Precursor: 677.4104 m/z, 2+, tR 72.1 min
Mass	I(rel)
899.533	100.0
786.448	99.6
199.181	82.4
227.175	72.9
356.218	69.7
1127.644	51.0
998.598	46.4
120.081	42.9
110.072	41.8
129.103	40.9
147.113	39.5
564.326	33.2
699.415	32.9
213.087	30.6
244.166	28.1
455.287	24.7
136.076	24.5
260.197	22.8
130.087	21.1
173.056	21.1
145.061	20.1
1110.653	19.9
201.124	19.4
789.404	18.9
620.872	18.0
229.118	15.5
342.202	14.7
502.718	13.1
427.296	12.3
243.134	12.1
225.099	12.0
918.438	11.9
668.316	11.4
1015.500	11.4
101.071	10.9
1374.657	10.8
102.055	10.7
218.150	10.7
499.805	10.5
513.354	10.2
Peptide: LLEVLSGERLPK
Probability correct: 85%
Next best: LLEVISGERLPK 15%
Chemical formula: C61H108N16O18 | Calculated mass: 1352.8028 Da | Mass error: +2.6 ppm | Explained intensity: 74% | Bond coverage: 9 of 11 | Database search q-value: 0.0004 | Measured neutral mass: 1352.806 Da | Stretches of unproven order: G7-E8, R9-L10
Peak assignments, taking the likeliest candidate: imm(E) at 102.06 | y1-H2O at 129.10 | y1-NH3 at 130.09 | int(SG) at 145.06 | y1 at 147.11 | a2 at 199.18 | int(LS) at 201.12 | b2 at 227.18 | int(EV) at 229.12 | int(LE) at 243.13 | y2 at 244.17 | int(LEV) at 342.20 | b3 at 356.22 | b4 at 455.29 | y9^2 at 499.81 | y4 at 513.35 | y10^2 at 564.33 | y11^2 at 620.87 | y6 at 699.42 | y7 at 786.45 | y8 at 899.53 | y9 at 998.60 | b10 at 1110.65 | y10 at 1127.64

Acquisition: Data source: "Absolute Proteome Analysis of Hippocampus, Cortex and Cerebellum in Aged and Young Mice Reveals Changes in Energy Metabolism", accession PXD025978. The sample originates from Mus musculus. Sample conditions: strain: C57BL/10J; extract: SDS lysate, MED FASP LysC and trypsin digest. enzyme=trypsin. Peptides were fragmented with HCD and the spectra were recorded on Q Exactive HF.